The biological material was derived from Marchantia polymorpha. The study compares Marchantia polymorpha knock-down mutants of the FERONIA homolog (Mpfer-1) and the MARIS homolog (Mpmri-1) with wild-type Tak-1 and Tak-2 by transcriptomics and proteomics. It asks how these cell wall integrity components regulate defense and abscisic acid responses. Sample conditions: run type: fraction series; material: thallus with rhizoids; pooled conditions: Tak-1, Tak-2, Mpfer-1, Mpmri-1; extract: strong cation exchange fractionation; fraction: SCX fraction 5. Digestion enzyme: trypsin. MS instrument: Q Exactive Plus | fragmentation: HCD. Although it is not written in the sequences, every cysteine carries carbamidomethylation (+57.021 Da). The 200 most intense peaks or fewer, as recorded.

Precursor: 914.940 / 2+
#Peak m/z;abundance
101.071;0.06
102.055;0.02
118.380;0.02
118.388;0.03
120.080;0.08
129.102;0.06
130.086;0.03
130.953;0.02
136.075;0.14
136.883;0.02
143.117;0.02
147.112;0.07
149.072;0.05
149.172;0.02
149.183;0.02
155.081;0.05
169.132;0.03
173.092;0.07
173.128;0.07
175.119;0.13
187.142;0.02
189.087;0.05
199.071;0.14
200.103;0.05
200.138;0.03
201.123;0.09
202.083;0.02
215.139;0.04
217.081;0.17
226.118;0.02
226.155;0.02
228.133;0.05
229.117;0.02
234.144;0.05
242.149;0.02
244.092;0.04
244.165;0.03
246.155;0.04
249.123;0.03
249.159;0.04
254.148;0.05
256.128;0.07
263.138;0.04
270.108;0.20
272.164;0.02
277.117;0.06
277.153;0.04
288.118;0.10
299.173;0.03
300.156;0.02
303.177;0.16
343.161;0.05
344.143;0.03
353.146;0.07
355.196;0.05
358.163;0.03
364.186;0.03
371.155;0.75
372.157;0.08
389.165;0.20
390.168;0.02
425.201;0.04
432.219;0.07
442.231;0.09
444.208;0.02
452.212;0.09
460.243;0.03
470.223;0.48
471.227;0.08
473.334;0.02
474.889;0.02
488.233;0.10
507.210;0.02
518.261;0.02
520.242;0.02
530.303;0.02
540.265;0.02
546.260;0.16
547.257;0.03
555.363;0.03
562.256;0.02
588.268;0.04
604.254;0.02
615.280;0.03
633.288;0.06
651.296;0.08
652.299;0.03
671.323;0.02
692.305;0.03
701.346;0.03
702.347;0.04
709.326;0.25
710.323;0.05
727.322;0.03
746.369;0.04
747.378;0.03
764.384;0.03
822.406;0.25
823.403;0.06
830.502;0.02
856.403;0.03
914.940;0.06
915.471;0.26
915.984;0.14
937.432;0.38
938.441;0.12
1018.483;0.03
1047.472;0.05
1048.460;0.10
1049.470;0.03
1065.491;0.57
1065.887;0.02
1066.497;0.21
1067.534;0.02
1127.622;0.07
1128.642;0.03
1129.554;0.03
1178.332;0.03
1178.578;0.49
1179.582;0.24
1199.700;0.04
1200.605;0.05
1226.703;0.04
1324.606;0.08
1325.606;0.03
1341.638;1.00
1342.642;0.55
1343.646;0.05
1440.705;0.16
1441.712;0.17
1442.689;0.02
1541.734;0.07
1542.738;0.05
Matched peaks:
101.07 → imm(Q)
102.06 → imm(E)
136.08 → imm(Y)
155.08 → int(TA-18)
173.09 → int(TA)
173.13 → int(TV-28)
175.12 → y1
189.09 → a2
199.07 → b2-18
201.12 → int(TV)
217.08 → b2
229.12 → int(DL)
242.15 → int(LQ)
244.09 → int(QD)
246.16 → y2
249.16 → int(YL-28)
263.14 → int(VY)
270.11 → b3-18
277.15 → int(YL)
288.12 → b3
303.18 → y3
364.19 → int(TVY)
371.16 → b4-18
372.16 → b4-18 M+1
389.17 → b4
390.17 → b4 M+1
432.22 → y4
470.22 → b5-18
471.23 → b5-18 M+1
488.23 → b5
520.24 → int(YLQD)
546.26 → y5
633.29 → b6-18
651.30 → b6
652.30 → b6 M+1
671.32 → y11(2+)
709.33 → y6
710.32 → y6 M+1
746.37 → b7-18
747.38 → b7-18 M+1
764.38 → b7
822.41 → y7
823.40 → y7 M+1
914.94 → p(2+)
937.43 → y8
938.44 → y8 M+1
1047.47 → y9-18
1048.46 → y9-17
1049.47 → y9-17 M+1
1065.49 → y9
1066.50 → y9 M+1
1178.58 → y10
1179.58 → y10 M+1
1324.61 → y11-17
1325.61 → y11-17 M+1
1341.64 → y11
1342.64 → y11 M+1
1343.65 → y11 M+2
1440.71 → y12
1441.71 → y12 M+1
Top candidate: DTATVYLQDLYNEGAR
Confidence in the match: 99%
Bond coverage: 14 of 15
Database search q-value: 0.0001
Stretches of unproven order: D1-T2